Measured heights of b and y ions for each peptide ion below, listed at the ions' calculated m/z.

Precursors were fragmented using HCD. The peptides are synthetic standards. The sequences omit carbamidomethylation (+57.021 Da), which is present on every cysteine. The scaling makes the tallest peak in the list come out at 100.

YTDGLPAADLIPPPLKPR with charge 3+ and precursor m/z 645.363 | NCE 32
175.119|1 "y(1)"
265.118|6 "b(2)"
272.172|2 "y(2)"
305.705|5 "y(5)^2"
354.232|18 "y(6)^2"
380.145|2 "b(3)"
400.267|1 "y(3)"
402.758|41 "y(7)^2"
437.167|4 "b(4)"
459.300|1 "y(8)^2"
513.351|1 "y(4)"
550.251|6 "b(5)"
573.356|1 "y(10)^2"
608.874|1 "y(11)^2"
610.404|10 "y(5)"
644.393|1 "y(12)^2"
647.304|1 "b(6)"
692.919|12 "y(13)^2"
707.456|13 "y(6)"
718.341|1 "b(7)"
749.461|1 "y(14)^2"
777.972|1 "y(15)^2"
789.378|1 "b(8)"
804.509|100 "y(7)"
835.485|4 "y(16)^2"
886.009|2 "y(17)^2"
904.405|8 "b(9)"
917.593|6 "y(8)"
1017.489|4 "b(10)"
1030.677|2 "y(9)"
1130.573|1 "b(11)"
1145.704|2 "y(10)"
1216.741|1 "y(11)"
1287.778|1 "y(12)"
1384.831|1 "y(13)"

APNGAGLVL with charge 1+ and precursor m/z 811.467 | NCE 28
169.097|5 "b(2)"
231.170|3 "y(2)"
283.140|6 "b(3)"
340.162|34 "b(4)"
344.254|1 "y(3)"
401.276|1 "y(4)"
411.199|41 "b(5)"
468.220|26 "b(6)"
472.313|1 "y(5)"
529.334|5 "y(6)"
581.304|100 "b(7)"
643.377|4 "y(7)"
680.373|97 "b(8)"
740.430|15 "y(8)"

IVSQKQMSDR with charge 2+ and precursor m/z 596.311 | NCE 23
175.119|16 "y(1)"
213.160|24 "b(2)"
377.178|5 "y(3)"
446.719|7 "y(7)^2"
490.235|100 "y(8)^2"
508.218|9 "y(4)"
539.769|28 "y(9)^2"
556.345|7 "b(5)"
636.277|21 "y(5)"
684.404|5 "b(6)"
764.372|16 "y(6)"
892.431|4 "y(7)"
979.463|49 "y(8)"
1017.503|17 "b(9)"

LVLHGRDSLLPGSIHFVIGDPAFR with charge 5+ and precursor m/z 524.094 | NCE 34
175.119|21 "y(1)"
213.160|16 "b(2)"
245.642|90 "y(4)^2"
303.156|1 "y(5)^2"
322.187|52 "y(2)"
326.244|2 "b(3)"
393.224|77 "y(3)"
396.230|3 "b(7)^2"
424.568|2 "y(11)^3"
439.746|13 "b(8)^2"
463.303|3 "b(4)"
490.277|100 "y(4)"
496.288|35 "b(9)^2"
504.937|1 "y(14)^3"
511.277|3 "y(9)^2"
532.639|45 "b(15)^3"
552.830|30 "b(10)^2"
581.662|25 "b(16)^3"
609.337|1 "y(17)^3"
614.684|9 "b(17)^3"
629.867|4 "b(12)^2"
652.379|1 "b(18)^3"
662.326|9 "y(6)"
671.386|1 "b(19)^3"
673.383|14 "b(13)^2"
709.729|2 "b(20)^3"
729.925|10 "b(14)^2"
756.902|4 "y(14)^2"
775.410|3 "y(7)"
791.452|1 "b(7)"
798.454|12 "b(15)^2"
871.989|3 "b(16)^2"
874.478|2 "y(8)"
878.484|5 "b(8)"
921.523|2 "b(17)^2"
991.568|16 "b(9)"
1021.547|2 "y(9)"
1064.089|1 "b(20)^2"
1104.652|20 "b(10)"
1345.759|1 "b(13)"
1458.843|2 "b(14)"

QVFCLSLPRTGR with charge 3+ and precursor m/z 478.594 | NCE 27
175.119|3 "y(1)"
228.134|4 "b(2)"
293.675|3 "y(5)^2"
350.217|5 "y(6)^2"
375.203|2 "b(3)"
393.733|26 "y(7)^2"
450.275|40 "y(8)^2"
530.290|49 "y(9)^2"
586.342|2 "y(5)"
603.824|100 "y(10)^2"
653.358|8 "y(11)^2"